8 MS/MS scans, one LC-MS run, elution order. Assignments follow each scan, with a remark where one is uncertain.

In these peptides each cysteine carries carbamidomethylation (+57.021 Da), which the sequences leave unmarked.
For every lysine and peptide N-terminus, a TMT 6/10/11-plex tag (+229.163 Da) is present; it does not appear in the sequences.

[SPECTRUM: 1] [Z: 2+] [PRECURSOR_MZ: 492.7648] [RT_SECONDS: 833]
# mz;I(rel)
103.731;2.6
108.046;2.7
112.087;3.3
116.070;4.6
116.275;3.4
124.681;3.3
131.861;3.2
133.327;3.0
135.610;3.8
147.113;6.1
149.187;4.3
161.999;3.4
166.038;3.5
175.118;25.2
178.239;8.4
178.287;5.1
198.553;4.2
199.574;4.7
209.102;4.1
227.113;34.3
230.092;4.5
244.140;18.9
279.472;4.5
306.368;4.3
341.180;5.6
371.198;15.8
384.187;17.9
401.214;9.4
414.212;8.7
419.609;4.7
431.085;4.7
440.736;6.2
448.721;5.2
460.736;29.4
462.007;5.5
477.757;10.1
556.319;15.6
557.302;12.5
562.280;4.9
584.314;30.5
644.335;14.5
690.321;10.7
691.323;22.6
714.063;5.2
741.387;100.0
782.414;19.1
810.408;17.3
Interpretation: no reliable match
Neutral mass: 983.515 Da

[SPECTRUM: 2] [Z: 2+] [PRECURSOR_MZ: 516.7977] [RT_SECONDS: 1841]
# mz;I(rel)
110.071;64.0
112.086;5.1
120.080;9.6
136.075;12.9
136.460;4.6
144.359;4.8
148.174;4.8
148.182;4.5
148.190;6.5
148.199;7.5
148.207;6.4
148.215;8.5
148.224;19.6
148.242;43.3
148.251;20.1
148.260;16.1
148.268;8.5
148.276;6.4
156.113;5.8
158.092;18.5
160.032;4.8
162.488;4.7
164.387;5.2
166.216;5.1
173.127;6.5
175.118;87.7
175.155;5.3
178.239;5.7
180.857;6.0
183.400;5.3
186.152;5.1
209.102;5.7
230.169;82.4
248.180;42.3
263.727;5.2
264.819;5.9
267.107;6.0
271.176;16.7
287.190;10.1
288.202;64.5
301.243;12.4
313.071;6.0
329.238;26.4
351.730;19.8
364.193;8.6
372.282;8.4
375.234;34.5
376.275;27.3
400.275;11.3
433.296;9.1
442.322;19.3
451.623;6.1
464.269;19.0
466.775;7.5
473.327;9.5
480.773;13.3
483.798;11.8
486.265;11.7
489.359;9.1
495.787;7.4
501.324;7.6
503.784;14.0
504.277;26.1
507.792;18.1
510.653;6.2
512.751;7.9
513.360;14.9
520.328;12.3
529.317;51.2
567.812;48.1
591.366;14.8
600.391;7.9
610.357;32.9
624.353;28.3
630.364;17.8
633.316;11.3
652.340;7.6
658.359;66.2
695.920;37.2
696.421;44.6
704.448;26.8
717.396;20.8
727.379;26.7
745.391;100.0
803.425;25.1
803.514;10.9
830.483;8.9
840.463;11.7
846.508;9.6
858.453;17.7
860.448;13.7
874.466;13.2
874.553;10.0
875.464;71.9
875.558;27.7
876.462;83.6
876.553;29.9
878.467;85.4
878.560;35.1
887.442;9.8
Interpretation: GIEESLR
Conf.: 0.80
Runners-up: -
Neutral mass: 1031.581 Da
Labelled peaks: b5 at 745.391; y1 at 175.118; intact tag at 230.169; b4 at 658.359; y2 at 288.202; b3 at 529.317; y3 at 375.234; b5-18 at 727.379; y4 at 504.277; a5 at 717.396; y1-17 at 158.092; precursor-18(2+) at 507.792; a4 at 630.364; y2-17 at 271.176; b6-18 at 840.463; y4-18 at 486.265; y5 at 633.316; b2 at 400.275; b1 at 287.190; a2 at 372.282; a3 at 501.324; R-17 immonium at 112.086

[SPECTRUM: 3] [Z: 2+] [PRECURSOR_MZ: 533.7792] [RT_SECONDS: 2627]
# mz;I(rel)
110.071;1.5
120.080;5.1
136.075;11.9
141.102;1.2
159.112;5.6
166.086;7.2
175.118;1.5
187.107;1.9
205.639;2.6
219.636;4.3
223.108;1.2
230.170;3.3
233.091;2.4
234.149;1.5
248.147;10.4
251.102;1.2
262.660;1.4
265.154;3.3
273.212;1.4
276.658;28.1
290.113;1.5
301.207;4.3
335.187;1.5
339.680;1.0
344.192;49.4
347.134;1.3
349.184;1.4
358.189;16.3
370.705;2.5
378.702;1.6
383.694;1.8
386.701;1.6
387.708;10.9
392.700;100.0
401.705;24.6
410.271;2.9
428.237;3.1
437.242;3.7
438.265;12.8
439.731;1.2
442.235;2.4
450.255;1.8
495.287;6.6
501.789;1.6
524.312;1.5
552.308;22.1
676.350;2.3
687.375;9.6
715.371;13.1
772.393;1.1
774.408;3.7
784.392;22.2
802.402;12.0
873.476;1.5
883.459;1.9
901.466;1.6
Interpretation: unknown
Neutral mass: 1065.544 Da

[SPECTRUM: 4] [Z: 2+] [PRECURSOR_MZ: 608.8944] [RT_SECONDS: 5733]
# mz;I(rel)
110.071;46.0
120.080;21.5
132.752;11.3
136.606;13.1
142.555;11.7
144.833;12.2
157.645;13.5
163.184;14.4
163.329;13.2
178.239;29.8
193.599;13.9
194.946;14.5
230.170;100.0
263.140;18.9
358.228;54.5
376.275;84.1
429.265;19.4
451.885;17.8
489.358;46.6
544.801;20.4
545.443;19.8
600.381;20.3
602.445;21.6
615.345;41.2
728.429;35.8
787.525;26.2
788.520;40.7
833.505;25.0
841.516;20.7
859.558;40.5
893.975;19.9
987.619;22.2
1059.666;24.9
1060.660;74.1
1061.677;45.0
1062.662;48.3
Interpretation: no confident match
Neutral mass: 1215.774 Da

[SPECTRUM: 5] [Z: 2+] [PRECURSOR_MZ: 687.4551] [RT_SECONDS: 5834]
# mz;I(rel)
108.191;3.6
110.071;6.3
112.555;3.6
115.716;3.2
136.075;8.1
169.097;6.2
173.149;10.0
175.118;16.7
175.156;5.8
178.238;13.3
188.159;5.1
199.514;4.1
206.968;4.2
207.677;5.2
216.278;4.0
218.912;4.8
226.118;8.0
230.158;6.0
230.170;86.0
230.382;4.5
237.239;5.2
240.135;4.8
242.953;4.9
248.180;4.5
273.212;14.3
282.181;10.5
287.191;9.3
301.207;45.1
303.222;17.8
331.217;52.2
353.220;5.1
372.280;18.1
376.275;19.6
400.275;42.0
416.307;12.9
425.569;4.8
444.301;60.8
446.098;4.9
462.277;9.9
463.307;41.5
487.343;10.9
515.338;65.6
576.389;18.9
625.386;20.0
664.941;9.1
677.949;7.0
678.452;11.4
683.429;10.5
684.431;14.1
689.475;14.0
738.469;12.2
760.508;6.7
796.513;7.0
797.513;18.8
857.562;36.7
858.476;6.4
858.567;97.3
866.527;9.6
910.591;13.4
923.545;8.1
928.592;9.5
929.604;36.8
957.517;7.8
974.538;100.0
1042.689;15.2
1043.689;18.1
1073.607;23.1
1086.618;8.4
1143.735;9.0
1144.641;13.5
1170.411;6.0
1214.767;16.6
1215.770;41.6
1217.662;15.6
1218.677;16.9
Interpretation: ALNRLISK via the M+1 peak
Conf.: 0.30
Runners-up: TLKELRR, probability 0.10; TIKELRR, probability 0.05
Neutral mass: 1372.896 Da (M+1 peak)
Labelled peaks (first sequence): intact tag at 230.170; b1 at 301.207; y2 at 463.307; y1 at 376.275; y3 at 576.389; b5 at 797.513; a1 at 273.212; b4 at 684.431; y4 at 689.475; b6 at 910.591; precursor-18(2+) 13C at 678.452; precursor-18(2+) at 677.949
Likely interfering peptide: AVPQLQGYLR (2+), giving y1 at 175.118; b2 at 400.275; b4 at 625.386; b5 at 738.469; b6 at 866.527; b7 at 923.545; y8 at 974.538; y9 at 1073.607; b8 at 1086.618

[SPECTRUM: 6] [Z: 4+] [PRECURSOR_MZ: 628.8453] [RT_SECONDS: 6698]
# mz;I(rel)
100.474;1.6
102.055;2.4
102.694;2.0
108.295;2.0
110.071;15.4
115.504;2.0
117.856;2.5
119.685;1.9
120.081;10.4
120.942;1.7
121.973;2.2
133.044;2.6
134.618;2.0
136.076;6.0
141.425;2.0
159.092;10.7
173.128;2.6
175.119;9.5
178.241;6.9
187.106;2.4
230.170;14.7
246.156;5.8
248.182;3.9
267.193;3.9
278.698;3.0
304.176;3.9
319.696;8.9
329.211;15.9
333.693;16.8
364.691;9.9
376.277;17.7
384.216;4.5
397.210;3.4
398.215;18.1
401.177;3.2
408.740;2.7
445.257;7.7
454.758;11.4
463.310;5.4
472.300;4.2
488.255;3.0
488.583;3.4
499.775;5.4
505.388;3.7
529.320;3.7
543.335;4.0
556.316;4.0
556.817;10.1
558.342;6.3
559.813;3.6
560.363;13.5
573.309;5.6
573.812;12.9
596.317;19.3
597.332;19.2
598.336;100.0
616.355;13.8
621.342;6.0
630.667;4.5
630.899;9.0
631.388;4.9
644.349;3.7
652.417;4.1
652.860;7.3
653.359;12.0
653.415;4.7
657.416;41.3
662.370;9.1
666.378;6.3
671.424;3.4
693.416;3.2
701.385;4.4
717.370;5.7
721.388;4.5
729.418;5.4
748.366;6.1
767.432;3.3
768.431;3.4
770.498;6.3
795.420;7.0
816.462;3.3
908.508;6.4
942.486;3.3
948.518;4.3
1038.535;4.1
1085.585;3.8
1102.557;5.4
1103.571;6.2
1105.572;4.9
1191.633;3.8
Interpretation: unidentified
Neutral mass: 2511.352 Da

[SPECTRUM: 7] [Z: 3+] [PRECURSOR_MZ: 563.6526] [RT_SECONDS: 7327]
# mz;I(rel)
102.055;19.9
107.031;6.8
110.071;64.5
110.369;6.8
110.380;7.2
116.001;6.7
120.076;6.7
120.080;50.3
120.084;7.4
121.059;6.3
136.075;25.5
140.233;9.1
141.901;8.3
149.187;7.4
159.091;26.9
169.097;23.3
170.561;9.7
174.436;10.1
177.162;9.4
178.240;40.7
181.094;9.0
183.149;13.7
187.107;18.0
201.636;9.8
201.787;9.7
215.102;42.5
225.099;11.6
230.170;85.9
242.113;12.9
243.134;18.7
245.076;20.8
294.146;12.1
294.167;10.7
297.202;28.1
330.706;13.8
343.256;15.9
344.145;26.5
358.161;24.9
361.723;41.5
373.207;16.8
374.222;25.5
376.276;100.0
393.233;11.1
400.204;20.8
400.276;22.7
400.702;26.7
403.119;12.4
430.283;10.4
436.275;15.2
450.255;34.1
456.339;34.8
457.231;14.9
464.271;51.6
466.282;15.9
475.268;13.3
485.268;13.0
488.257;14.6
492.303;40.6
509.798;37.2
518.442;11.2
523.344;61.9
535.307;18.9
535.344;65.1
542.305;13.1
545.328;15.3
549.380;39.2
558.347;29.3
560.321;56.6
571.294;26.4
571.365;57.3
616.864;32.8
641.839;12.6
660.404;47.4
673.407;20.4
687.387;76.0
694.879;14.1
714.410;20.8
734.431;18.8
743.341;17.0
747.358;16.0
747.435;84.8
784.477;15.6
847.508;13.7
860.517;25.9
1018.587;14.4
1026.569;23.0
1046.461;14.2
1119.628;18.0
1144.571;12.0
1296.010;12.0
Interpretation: no reliable match
Neutral mass: 1687.936 Da

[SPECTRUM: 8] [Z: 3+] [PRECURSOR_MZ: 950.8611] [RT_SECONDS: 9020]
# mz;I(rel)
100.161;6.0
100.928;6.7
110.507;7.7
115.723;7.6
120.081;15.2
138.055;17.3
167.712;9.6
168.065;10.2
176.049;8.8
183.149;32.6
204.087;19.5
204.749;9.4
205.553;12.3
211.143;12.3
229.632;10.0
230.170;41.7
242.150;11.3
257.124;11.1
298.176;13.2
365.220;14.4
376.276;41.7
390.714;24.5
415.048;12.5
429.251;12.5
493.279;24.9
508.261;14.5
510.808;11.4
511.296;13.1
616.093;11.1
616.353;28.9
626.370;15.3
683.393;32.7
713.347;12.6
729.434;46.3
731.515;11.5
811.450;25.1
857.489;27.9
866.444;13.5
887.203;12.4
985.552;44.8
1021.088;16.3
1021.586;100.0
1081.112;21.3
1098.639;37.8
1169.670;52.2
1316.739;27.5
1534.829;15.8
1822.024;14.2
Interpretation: unassigned
Neutral mass: 2849.561 Da

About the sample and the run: Sample species: Felis catus. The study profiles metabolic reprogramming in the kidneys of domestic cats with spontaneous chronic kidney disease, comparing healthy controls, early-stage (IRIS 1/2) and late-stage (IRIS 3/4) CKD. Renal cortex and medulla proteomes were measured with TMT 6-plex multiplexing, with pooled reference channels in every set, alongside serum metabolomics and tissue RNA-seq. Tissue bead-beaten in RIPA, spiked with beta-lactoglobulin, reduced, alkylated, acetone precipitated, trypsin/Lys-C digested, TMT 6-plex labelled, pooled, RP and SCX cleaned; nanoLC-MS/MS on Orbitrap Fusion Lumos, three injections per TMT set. Sample conditions: material: kidney medulla. Proteolytic enzyme: trypsin. Instrument used: Orbitrap Fusion Lumos.